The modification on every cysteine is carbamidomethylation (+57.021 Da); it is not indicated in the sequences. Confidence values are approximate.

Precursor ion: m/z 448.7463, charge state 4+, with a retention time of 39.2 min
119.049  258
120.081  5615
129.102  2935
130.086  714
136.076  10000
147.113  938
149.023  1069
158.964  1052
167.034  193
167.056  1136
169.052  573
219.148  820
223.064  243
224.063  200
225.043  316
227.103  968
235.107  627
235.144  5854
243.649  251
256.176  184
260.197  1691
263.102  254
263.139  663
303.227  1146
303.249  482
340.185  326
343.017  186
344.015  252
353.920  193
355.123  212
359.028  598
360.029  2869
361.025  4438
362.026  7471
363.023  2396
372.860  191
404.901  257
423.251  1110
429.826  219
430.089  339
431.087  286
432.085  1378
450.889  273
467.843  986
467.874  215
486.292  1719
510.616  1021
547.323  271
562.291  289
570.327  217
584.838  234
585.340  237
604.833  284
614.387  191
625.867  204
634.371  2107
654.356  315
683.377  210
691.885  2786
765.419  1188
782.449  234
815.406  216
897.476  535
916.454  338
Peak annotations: 147.113 = y1; 260.197 = y2; 486.292 = y4; 243.649 = y4^2; 614.387 = y5; 584.838 = y10^2; 634.371 = y11^2; 423.251 = y11^3; 691.885 = y12^2; 765.419 = y13^2; 510.616 = y13^3; 263.139 = b2; 129.102 = y1-18; 130.086 = y1-17; 683.377 = y12-17^2; 235.144 = a2; 227.103 = int PE; 235.107 = int FD-28; 256.176 = int VR; 263.102 = int FD; 340.185 = int PEI; 120.081 = F immonium; 136.076 = Y immonium; 585.340 = y10^2 isotope
Best match: YVFDVRPEATKPEIK
Match confidence: high, 99%
Molecular formula: C83H130N20O24 | Calculated monoisotopic mass: 1790.9567 Da | Error: -0.3 ppm | Share of listed intensity explained: 56% | Bond coverage: 8 of 14 | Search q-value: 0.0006 | Source protein: Large ribosomal subunit protein uL23 (rplW, P73318) | Residues: 32-46 | Residues the ladder does not order: Y1-V2, R6-T10, P12-E13

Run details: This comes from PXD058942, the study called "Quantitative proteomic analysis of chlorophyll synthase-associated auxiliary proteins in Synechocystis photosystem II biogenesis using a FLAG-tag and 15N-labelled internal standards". The analysed material came from Synechocystis sp. PCC 6803. The study examines how chlorophyll synthase (ChlG) associates with Ycf39 and the high-light-inducible proteins HliC and HliD during photosystem II biogenesis in Synechocystis. FLAG-tagged ChlG complexes were pulled down from thylakoid membranes and quantified by mass spectrometry against 15N-labelled artificial protein standards. The deposited runs are two replicate pulldowns from the HliC knock-out strain after a shift to high light. Conditions of this sample: strain: FLAG-ChlG/ΔchlG/ΔhliC; genotype: FLAG-tagged ChlG, chlG deletion, hliC knockout; material: thylakoid membranes; treatment: high light (300 µmol photons m-2 s-1); time: 2 h high light; medium: BG11; extract: anti-FLAG pulldown of FLAG-ChlG complexes. Protein cleavage by trypsin. Which instrument? Q Exactive HF.